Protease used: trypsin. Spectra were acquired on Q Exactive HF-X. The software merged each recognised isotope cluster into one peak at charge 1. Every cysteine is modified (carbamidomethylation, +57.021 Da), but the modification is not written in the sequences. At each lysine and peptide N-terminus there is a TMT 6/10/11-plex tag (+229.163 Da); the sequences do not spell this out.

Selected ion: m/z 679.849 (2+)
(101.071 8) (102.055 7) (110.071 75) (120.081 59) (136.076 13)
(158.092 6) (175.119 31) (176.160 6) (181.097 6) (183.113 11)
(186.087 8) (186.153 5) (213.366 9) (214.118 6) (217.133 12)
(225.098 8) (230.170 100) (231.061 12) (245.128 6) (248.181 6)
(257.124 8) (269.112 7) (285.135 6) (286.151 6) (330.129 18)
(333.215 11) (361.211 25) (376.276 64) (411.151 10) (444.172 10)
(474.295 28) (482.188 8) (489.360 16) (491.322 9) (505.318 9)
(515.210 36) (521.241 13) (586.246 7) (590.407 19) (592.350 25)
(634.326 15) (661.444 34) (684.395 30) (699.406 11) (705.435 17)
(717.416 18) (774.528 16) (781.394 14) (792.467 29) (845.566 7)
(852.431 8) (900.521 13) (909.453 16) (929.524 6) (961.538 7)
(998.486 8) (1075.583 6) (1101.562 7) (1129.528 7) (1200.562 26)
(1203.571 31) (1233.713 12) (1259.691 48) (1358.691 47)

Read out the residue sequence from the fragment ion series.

The precursor m/z of 679.849 at charge 2+ translates to a neutral mass of 1357.683 Da.

b ladder as read from the N-terminus, with a proton (1.007) as the base:
b1 361.211: +360.204 = M with the terminal +229.16
b2 521.241: +160.030 = C(+57.02)
b3 634.326: +113.085 = L/I
b4 781.394: +147.068 = F
b5 852.431: +71.037 = A
b6 909.453: +57.022 = G
Beyond the last b ion, up to the whole peptide (MH+, less water): 431.23 = residues not identified by this step

Combined: MCLFAG[gap 431.23]. These steps give only the mass of each gap. Read L as L or I.

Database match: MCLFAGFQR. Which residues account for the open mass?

- FQR: calculated 431.228, observed 431.23
Whole peptide: calculated 1357.684 Da, measured 1357.683.

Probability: 99%
Matched peaks:
- imm. Q, 101.071
- imm. F, 120.081
- y1-NH3, 158.092
- y1, 175.119
- whole tag, 230.170
- y2-NH3, 286.151
- a1, 333.215
- b1, 361.211
- b2, 521.241
- b3, 634.326
- b4, 781.394
- b5, 852.431
- b6, 909.453
- y8, 998.486
- precursor, 1358.691